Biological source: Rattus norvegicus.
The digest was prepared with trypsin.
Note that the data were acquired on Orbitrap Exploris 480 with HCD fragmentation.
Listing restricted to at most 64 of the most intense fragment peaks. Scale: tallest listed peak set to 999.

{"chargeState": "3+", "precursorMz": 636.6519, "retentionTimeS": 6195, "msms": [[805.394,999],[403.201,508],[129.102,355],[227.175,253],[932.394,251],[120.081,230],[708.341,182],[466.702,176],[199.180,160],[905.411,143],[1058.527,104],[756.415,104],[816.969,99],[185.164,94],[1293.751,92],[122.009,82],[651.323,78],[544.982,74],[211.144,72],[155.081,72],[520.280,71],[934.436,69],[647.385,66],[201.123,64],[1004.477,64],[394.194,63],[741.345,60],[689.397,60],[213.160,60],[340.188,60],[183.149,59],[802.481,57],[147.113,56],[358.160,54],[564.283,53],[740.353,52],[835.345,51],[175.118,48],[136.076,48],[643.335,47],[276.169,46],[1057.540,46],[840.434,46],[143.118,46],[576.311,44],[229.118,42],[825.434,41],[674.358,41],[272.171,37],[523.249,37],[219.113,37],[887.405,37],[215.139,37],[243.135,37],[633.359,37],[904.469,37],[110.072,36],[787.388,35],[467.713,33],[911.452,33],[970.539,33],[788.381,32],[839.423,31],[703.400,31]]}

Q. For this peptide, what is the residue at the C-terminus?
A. Arginine, R.

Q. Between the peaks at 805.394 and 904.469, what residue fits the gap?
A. The residue matching the gap of 99.075 is valine (V), residue mass 99.068.

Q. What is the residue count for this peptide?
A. Number of residues: 18.

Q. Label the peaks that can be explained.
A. y1 +R at 175.118, y5 at 564.283, y6 +S at 651.323, y7 +G at 708.341, y8 +P at 805.394, y8²⁺ at 403.201, y9 +V at 904.469, b2 +LL at 227.175, b6 at 643.335, b7 +I at 756.415, b8 +C[Methylthio] at 905.411, b9 +V at 1004.477, y8-H2O at 787.388, y8-H2O²⁺ at 394.194, b8-H2O at 887.405, a2 at 199.180, internal PG at 155.081, internal LE-CO at 215.139, internal LE at 243.135, F immonium at 120.081

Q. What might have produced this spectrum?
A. LLEETGIC[Methylthio]VVPGSGFGQR
P(correct): 0.99

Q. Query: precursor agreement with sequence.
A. Calc. m/z 636.6500, error +3.0 ppm.